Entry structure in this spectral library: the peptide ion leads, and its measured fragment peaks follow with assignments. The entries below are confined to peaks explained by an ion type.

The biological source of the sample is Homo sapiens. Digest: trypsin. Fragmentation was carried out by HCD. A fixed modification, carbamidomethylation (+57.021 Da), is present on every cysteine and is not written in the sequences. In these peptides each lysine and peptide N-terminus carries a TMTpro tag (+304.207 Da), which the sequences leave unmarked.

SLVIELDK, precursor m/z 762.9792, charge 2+
305.216 263 whole tag
364.253 50 a1
392.247 496 b1
451.321 712 y1
477.337 149 a2
487.321 92 b2-H2O
505.331 661 b2
566.348 315 y2
576.405 184 a3
604.400 999 b3
679.431 350 y3
689.488 57 a4
717.483 545 b4
790.460 61 y4-H2O
808.474 404 y4
818.531 57 a5
846.526 639 b5
921.558 397 y5
959.611 215 b6
1020.626 155 y6
1074.636 352 b7
1133.710 75 y7
Confidence: secure, 99%

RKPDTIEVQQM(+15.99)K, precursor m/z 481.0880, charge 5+
305.215 133 whole tag
369.239 200 b4+++
402.921 75 b5+++
440.616 113 b6+++
451.322 459 y1
483.630 999 b7+++
516.653 372 b8+++
534.359 117 y2-CH4SO
553.354 51 b4++
559.339 269 b9+++
598.357 103 y2
724.940 318 b7++
774.477 78 b8++
Confidence: secure, 99%

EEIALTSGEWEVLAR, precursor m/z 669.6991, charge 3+
159.091 327 imm(W)
175.119 364 y1
197.128 79 int LT-H2O
215.139 92 int LT
246.156 157 y2
305.215 185 whole tag
316.129 92 int EW
359.240 142 y3
406.263 127 a1
434.258 162 b1
458.308 232 y4
563.300 845 b2
587.349 216 y5
648.388 121 a3
676.384 773 b3
747.421 999 b4
773.429 337 y6
860.506 173 b5
902.471 84 y7
903.475 95 y7 13C
959.492 246 y8
1046.523 240 y9
1147.571 173 y10
Confidence: secure, 99%